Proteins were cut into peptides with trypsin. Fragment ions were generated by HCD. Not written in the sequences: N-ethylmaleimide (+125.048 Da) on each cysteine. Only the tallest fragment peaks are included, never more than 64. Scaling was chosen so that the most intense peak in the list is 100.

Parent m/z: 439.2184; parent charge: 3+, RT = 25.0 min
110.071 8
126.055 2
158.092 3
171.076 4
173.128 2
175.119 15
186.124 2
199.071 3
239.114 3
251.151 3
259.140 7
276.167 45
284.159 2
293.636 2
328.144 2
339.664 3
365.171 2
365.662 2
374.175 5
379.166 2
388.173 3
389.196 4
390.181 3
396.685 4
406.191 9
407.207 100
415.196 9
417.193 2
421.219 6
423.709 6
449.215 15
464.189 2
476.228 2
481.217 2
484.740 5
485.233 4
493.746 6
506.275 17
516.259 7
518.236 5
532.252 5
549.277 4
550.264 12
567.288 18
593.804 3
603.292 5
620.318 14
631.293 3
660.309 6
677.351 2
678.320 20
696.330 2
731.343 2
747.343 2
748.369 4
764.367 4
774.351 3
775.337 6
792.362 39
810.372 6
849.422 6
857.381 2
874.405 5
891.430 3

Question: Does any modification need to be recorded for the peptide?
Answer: No, none to report.

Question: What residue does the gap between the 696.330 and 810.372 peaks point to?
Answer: The two peaks differ by 114.042; this matches asparagine (N), residue mass 114.043.

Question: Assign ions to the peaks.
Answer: y1 +R = 175.119, y2 +T = 276.167, y3 +M = 407.207, y4 +V = 506.275, y5 +N = 620.318, y6 +Q = 748.369, y7 +T = 849.422, y8++ +H = 493.746, y10++ +SI = 593.804, b6 = 696.330, b7 +N = 810.372, y1-NH3 = 158.092, y2-NH3 = 259.140, y3-H2O = 389.196, y3-NH3 = 390.181, y5-NH3 = 603.292, y6-NH3 = 731.343, y8-H2O++ = 484.740, y8-NH3++ = 485.233, b2-H2O = 199.071, b4-H2O = 449.215, b5-H2O = 550.264, b6-H2O = 678.320, b6-H2O++ = 339.664, b7-H2O = 792.362, b7-H2O++ = 396.685, b8-H2O = 891.430, internal HT = 239.114, internal IH = 251.151, internal HTQN = 481.217, imm H = 110.071

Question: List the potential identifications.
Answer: ESIHTQNVMTR
Reliability: 99%

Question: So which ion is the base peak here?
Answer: The ion observed at m/z 407.207 is y3. It represents the last 3 residues (MTR), charge 1+.